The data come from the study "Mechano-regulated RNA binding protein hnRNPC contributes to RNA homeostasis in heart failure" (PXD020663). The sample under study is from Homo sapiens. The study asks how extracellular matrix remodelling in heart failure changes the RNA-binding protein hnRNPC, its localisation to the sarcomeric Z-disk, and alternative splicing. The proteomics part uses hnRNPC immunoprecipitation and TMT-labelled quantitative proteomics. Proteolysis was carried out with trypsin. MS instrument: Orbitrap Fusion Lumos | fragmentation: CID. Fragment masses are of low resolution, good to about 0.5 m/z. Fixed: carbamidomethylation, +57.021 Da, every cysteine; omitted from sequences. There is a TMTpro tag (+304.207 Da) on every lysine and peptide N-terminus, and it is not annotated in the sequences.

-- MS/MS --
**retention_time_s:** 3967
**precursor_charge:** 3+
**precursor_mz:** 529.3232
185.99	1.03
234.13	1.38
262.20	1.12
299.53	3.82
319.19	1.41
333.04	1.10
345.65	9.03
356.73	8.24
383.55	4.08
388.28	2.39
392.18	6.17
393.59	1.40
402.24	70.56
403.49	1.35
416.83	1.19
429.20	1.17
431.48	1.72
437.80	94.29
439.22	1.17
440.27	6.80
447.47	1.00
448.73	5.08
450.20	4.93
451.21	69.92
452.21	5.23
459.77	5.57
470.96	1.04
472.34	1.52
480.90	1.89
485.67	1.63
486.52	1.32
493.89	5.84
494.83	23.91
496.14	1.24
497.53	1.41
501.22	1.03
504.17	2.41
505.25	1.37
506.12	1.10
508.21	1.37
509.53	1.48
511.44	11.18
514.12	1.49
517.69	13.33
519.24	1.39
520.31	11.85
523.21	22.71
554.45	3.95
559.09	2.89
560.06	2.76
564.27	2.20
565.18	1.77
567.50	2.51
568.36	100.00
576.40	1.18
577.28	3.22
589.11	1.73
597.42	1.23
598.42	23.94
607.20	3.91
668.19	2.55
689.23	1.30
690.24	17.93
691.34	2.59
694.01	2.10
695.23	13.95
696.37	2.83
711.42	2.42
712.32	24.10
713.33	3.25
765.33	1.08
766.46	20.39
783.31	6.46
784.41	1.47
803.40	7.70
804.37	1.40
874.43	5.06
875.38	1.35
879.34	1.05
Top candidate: SGQILANFK
Probability: 99%
Alternatives: none in contention
Molecular formula: C60[13C]14H122N14[15N]4O19
Error: -0.4 ppm
Bonds covered: 6 of 8
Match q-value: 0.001
From protein: Trifunctional enzyme subunit beta, mitochondrial (HADHB, P55084)
Location: 383-391
Measured neutral mass: 1584.948 Da
Residues whose order the peaks leave open: S1-Q3
Annotated peaks:
451.21 → y1+
712.32 → y3+
356.73 → y3++
783.31 → y4+
448.73 → y5++
577.28 → b3+
690.24 → b4+
345.65 → b4++
803.40 → b5+
402.24 → b5++
874.43 → b6+
437.80 → b6++
494.83 → b7++
568.36 → b8++
695.23 → y3-NH3+
523.21 → precursor-H2O+++
452.21 → y1+ isotope
691.34 → b4+ isotope
696.37 → y3-NH3+ isotope
713.33 → y3+ isotope
784.41 → y4+ isotope
804.37 → b5+ isotope
875.38 → b6+ isotope